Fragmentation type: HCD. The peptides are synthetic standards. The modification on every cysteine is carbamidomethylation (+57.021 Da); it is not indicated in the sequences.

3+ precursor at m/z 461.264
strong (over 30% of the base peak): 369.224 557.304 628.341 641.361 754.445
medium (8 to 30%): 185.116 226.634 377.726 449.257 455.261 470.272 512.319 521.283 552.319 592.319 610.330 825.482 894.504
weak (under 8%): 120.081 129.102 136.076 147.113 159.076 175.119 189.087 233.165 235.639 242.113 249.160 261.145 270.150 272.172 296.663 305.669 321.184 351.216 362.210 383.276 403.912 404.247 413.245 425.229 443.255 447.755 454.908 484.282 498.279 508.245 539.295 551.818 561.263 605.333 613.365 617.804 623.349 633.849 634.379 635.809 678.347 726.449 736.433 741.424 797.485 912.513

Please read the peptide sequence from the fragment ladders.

The precursor ion at m/z 461.264 carries charge 3+, so its neutral mass is 1380.770 Da.

y ladder (C-terminus first), start = water + proton (19.018):
y1 175.119: +156.101 = R
y2 272.172: +97.053 = P
y3 369.224: +97.052 = P
y4 470.272: +101.048 = T
y5 557.304: +87.032 = S
y6 628.341: +71.037 = A
y7 741.424: +113.083 = L/I
Last y -> MH+ (whole peptide): 640.35 = a gap, left open

b series | from N-terminus | start H+ (1.007):
b? 383.276: +382.269 = a gap, left open
b? 512.319: +129.043 = E
b? 641.361: +129.042 = E
b? 754.445: +113.084 = L/I
b? 825.482: +71.037 = A
b? 912.513: +87.031 = S

These steps get as far as (382.269 Da)EELASTPPR, leaving the gaps open. Leu and Ile weigh the same, so both are written L.

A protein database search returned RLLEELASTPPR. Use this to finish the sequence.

382.269 Da is RLL, whose residues add up to 382.269.
The peptide's calculated mass is 1380.773 Da.

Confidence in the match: near certain, 99%
Fragment annotation: 175.119 y1+, 272.172 y2+, 369.224 y3+, 185.116 y3++, 470.272 y4+, 235.639 y4++, 557.304 y5+, 628.341 y6+, 741.424 y7+, 383.276 b3+, 512.319 b4+, 641.361 b5+, 321.184 b5++, 754.445 b6+, 377.726 b6++, 825.482 b7+, 413.245 b7++, 912.513 b8+, 351.216 y3-H2O+, 226.634 y4-H2O++, 539.295 y5-H2O+, 270.150 y5-H2O++, 610.330 y6-H2O+, 305.669 y6-H2O++, 362.210 y7-H2O++, 623.349 b5-H2O+, 736.433 b6-H2O+, 894.504 b8-H2O+, 447.755 b8-H2O++, 498.279 b9-H2O++, 613.365 a5+, 726.449 a6+, 797.485 a7+, 455.261 parent-H2O+++, 159.076 AS internal, 189.087 ST internal